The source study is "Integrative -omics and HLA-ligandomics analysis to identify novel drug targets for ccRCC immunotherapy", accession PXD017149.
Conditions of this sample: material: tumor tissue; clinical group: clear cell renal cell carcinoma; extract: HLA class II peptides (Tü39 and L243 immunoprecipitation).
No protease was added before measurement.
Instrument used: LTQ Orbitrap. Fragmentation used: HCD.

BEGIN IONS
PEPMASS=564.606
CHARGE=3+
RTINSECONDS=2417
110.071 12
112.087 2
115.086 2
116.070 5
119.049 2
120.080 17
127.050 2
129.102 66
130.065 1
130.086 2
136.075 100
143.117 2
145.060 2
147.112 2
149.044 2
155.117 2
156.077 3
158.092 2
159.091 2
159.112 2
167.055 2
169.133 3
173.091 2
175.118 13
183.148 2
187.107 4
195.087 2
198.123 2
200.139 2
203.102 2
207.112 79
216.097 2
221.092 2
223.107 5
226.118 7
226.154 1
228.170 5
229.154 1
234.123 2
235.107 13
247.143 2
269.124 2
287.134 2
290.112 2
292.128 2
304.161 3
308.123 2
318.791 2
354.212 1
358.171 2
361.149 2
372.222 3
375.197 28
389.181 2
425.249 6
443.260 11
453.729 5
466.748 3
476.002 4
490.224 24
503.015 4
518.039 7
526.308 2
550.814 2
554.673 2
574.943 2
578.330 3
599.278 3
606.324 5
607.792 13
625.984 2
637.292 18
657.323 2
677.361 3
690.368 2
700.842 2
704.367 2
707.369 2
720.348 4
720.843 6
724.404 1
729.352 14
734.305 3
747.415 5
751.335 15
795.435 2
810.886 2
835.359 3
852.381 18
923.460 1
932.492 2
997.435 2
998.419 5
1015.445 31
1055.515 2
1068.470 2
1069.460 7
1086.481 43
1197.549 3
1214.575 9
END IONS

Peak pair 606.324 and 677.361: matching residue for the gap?
Measured gap 71.037 versus residue mass 71.037: a match to alanine (A).

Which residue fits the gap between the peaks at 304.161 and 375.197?
gap=71.036; residue=alanine (A); residue mass=71.037

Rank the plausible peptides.
* AYGSVKAYTNFDAER: very high, 99%

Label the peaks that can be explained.
Imm-Y	136.075
a(2)	207.112
y(9)	1086.481
y(8)	1015.445
y(3)	375.197
y(4)	490.224
y(7)	852.381
y(5)	637.292
Imm-F	120.080
y(6)	751.335
y(13)++	729.352
y(10)++	607.792
b(2)	235.107
y(1)	175.118
y(10)	1214.575
y(9)-NH3	1069.460
y(13)-NH3++	720.843
internal VK	228.170
b(6)	606.324
y(8)-NH3	998.419
y(13)-H2O++	720.348
internal SV	187.107
y(6)-NH3	734.305
y(10)-NH3++	599.278
b(7)	677.361
y(10)-NH3	1197.549
internal GSVK	372.222
a(6)	578.330
y(2)	304.161
y(7)-NH3	835.359
internal YG	221.092
b(3)	292.128
y(14)++	810.886
y(11)++	657.323
internal SV-CO	159.112
internal KA	200.139
internal YGS	308.123
internal GS-H2O	127.050
b(4)-H2O	361.149
internal GS	145.060
y(2)-NH3	287.134
y(9)-H2O	1068.470
y(1)-NH3	158.092
y(8)-H2O	997.435
Imm-R-NH3	112.087
internal TN	216.097
internal YGS-H2O	290.112
y(3)-NH3	358.171
y(12)++	700.842
b(10)	1055.515
b(9)-H2O	923.460

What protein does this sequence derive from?
Annexin A2 (ANXA2, P07355), residues 23 to 37; the same sequence is also encoded elsewhere (other genes: 1).

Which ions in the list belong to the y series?
y1, y2, y3, y4, y5, y6, y7, y8, y9, y10, y11, y12, y13 and y14.

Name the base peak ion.
The ion at m/z 136.075 is Imm-Y, corresponding to the immonium ion of tyrosine.

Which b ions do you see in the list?
b2, b3, b6, b7 and b10.